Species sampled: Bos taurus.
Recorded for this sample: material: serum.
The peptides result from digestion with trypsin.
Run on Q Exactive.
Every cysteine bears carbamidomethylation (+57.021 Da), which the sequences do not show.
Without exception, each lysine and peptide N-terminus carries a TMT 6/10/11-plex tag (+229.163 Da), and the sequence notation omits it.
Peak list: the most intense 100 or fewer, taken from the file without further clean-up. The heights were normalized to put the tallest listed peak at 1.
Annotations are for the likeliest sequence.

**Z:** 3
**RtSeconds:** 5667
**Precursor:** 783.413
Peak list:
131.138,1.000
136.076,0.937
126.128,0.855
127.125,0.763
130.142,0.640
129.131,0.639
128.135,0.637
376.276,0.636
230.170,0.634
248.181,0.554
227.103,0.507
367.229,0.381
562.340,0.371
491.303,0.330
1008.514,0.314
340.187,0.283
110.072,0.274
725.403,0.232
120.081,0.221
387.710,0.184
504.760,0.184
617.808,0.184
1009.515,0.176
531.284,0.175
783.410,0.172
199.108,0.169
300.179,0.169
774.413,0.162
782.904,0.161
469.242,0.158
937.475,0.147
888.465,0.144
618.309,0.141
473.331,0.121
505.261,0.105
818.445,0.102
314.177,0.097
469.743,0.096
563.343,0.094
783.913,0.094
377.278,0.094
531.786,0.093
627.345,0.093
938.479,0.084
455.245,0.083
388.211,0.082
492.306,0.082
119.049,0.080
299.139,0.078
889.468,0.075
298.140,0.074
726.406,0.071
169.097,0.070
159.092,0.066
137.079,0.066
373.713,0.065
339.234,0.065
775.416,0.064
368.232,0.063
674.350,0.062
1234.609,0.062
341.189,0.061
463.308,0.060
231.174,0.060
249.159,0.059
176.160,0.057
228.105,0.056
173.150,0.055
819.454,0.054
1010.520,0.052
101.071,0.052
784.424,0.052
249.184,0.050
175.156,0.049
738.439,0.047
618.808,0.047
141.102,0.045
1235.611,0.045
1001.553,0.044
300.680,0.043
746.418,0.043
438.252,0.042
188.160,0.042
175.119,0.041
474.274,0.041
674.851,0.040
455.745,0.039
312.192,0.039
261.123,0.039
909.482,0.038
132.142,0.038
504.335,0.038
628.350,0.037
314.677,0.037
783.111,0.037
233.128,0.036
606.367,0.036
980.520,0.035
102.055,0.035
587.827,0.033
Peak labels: 376.276: y1+; 491.303: y2+; 562.340: y3+; 725.403: y4+; 888.465: y5+; 1001.553: y6+; 367.229: b1+; 627.345: b3+; 314.177: b3++; 774.413: b4+; 387.710: b4++; 937.475: b5+; 469.242: b5++; 1008.514: b6+; 504.760: b6++; 1234.609: b8+; 617.808: b8++; 674.350: b9++; 474.274: y2-NH3+; 339.234: a1+; 746.418: a4+; 909.482: a5+; 980.520: a6+; 141.102: internal-AP-CO; 169.097: internal-AP; 199.108: internal-PE-CO; 227.103: internal-PE; 233.128: internal-PY-CO; 261.123: internal-PY; 298.140: internal-APE; 340.187: internal-PEL; 102.055: immonium E; 110.072: immonium H; 120.081: immonium F; 136.076: immonium Y; 230.170: tag ion; 126.128: reporter; 127.125: reporter; 128.135: reporter; 129.131: reporter; 130.142: reporter; 131.138: reporter; 132.142: reporter isotope; 137.079: immonium Y isotope; 228.105: internal-PE isotope; 231.174: tag ion isotope; 314.677: b3++ isotope; 341.189: internal-PEL isotope; 368.232: b1+ isotope; 377.278: y1+ isotope; 388.211: b4++ isotope; 469.743: b5++ isotope; 492.306: y2+ isotope; 505.261: b6++ isotope; 563.343: y3+ isotope; 618.309: b8++ isotope; 618.808: b8++ 2nd isotope; 628.350: b3+ isotope; 674.851: b9++ isotope; 726.406: y4+ isotope; 775.416: b4+ isotope; 889.468: y5+ isotope; 938.479: b5+ isotope; 1009.515: b6+ isotope; 1010.520: b6+ 2nd isotope; 1235.611: b8+ isotope
Likeliest peptide: HPYFYAPELLYYAN(deam)K
Assignment confidence: 99%
Modified residues: deamidation on N14; Elemental formula: C110[13C]8H164N20[15N]2O28; Monoisotopic mass: 2347.2295 Da; Explained intensity: 82%; Bonds covered: 12 of 14; Protein match: Albumin (ALB, P02769); Precursor neutral mass: 2347.217 Da